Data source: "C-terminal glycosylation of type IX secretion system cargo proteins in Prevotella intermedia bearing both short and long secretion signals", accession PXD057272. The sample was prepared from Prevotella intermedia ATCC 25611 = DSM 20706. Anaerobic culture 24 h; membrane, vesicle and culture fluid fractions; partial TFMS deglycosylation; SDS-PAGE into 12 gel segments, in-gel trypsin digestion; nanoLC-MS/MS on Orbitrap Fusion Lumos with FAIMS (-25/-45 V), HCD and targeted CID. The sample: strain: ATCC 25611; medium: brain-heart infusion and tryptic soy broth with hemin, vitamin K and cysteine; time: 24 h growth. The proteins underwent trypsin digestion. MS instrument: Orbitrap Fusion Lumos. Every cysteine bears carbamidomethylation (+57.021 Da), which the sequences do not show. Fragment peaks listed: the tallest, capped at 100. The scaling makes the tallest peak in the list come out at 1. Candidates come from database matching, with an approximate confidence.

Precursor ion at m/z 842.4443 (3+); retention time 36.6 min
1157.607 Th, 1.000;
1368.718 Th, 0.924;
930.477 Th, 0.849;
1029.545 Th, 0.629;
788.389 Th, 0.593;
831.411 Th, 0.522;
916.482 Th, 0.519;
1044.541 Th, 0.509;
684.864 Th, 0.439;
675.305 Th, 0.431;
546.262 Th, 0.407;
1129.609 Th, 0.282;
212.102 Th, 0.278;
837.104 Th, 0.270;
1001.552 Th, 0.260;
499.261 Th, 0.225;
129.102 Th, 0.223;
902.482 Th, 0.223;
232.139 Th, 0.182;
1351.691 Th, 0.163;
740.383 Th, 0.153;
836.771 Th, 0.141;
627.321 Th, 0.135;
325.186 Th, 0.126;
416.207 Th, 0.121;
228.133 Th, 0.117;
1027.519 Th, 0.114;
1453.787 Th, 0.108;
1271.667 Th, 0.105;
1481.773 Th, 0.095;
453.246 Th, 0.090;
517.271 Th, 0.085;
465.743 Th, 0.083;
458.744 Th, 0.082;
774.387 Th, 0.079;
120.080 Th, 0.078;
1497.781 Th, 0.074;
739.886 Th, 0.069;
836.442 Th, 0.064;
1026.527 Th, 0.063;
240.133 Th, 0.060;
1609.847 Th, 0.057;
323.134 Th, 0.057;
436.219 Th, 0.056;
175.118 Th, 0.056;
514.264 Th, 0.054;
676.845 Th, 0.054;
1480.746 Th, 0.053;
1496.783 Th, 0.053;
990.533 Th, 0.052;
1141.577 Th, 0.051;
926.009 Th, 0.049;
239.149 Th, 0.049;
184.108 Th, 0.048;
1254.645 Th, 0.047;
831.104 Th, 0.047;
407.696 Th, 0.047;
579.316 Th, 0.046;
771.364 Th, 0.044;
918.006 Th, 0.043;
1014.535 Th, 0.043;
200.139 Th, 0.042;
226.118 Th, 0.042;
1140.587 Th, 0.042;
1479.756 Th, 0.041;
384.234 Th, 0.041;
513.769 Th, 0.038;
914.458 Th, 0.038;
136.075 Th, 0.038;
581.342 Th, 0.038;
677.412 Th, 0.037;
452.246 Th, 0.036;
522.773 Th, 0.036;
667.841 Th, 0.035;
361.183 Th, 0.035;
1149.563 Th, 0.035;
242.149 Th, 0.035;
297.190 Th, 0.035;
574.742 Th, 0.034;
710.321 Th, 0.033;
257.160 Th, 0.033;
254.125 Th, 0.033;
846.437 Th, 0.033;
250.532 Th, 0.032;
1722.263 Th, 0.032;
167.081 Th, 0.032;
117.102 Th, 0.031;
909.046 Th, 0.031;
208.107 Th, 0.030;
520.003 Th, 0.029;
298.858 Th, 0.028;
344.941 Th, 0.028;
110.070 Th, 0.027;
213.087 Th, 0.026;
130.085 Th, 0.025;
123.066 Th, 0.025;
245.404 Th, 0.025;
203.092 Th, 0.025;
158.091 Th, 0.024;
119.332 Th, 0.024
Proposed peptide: NRIDQFGVVQPNIQKLEGQEGR
Match confidence: 99%
Chemical formula: C108H177N35O35 | Calculated mass: 2524.3146 Da | Precursor mass error: -1.4 ppm | Matched intensity: 76% | Bond coverage: 17 of 21 | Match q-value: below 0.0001 | Neutral mass: 2524.311 Da | Order taken from the database: N1-I3, N12-I13, G18-Q19
Identified fragments: F immonium at 120.080, y1-NH3 at 158.091, y1 at 175.118, b3-NH3 2+ at 184.108, internal VQ-CO at 200.139, internal PN at 212.102, internal QP at 226.118, internal VQ at 228.133, y2 at 232.139, internal IQ at 242.149, b2-NH3 at 254.125, internal QK at 257.160, internal VQP at 325.186, y3 at 361.183, b3 at 384.234, b7-NH3 2+ at 407.696, b7 2+ at 416.207, internal QPNI at 453.246, y8 2+ at 458.744, b8 2+ at 465.743, b4 at 499.261, y9-H2O 2+ at 513.769, y9-NH3 2+ at 514.264, y9 2+ at 522.773, y5 at 546.262, internal PNIQK at 581.342, b5 at 627.321, y6 at 675.305, y13-H2O 2+ at 739.886, y13-NH3 2+ at 740.383, y7-NH3 at 771.364, b6 at 774.387, y7 at 788.389, b7 at 831.411, p-H2O 3+ at 836.442, p-NH3 3+ at 836.771, p-NH3 3+ M+1 at 837.104, a8 at 902.482, y8 at 916.482, b16 2+ at 926.009, b8 at 930.477, b17 2+ at 990.533, a9 at 1001.552, y9-H2O at 1026.527, y9-NH3 at 1027.519, b9 at 1029.545, y9 at 1044.541, a10 at 1129.609, b10-NH3 at 1140.587, b10 at 1157.607, b11 at 1254.645, y11 at 1271.667, a13 at 1453.787, y13-NH3 at 1479.756, y13-NH3 M+1 at 1480.746, b13 at 1481.773, y13 at 1496.783, y13 M+1 at 1497.781, b14 at 1609.847